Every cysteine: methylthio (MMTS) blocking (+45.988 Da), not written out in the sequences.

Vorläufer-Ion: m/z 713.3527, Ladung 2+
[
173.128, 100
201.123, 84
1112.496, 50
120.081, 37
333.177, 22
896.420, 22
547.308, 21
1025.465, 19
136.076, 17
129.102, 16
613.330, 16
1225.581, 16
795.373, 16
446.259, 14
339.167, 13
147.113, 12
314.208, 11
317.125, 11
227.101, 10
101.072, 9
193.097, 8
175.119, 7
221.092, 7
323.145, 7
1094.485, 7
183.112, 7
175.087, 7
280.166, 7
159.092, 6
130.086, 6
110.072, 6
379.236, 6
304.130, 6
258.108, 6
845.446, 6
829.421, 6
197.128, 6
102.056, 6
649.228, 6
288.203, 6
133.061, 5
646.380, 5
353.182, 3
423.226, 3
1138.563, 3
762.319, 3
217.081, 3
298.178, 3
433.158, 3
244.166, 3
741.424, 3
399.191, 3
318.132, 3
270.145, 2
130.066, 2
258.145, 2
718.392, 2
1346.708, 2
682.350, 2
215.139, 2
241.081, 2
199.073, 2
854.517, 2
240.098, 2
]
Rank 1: SLLSETCVTIGEK
ID confidence: 99%
Mods: only the fixed ones
Elemental formula: C59H104N14O22S2
Calculated monoisotopic mass: 1424.6891 Da
Error: +1.2 ppm
Share of listed intensity explained: 64%
Backbone bonds with an ion: 10 of 12
Protein: PHD finger protein 3 (PHF3, Q92576)
Residues: 256-268
Species: Homo sapiens
Fragment matches: 102.056 [immonium E], 129.102 [y1-H2O], 130.086 [y1-NH3], 147.113 [y1], 173.128 [a2], 183.112 [b2-H2O], 197.128 [int. TI-H2O], 199.073 [int. SE-H2O], 201.123 [b2], 215.139 [int. TI], 217.081 [int. SE], 258.145 [y2-H2O], 314.208 [b3], 318.132 [int. SET], 333.177 [y3], 446.259 [y4], 547.308 [y5], 646.380 [y6], 762.319 [b7-H2O], 795.373 [y7], 896.420 [y8], 1025.465 [y9], 1094.485 [y10-H2O], 1112.496 [y10], 1225.581 [y11]

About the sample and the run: In terms of species, the sample is from Homo sapiens. The sample: strain: HEK293T; material: cells (anti-FLAG immunoprecipitate); time: 48 h after transfection; extract: glycine eluate, trypsin digest. Digestion: trypsin. Note that the data were acquired on Q Exactive with HCD fragmentation.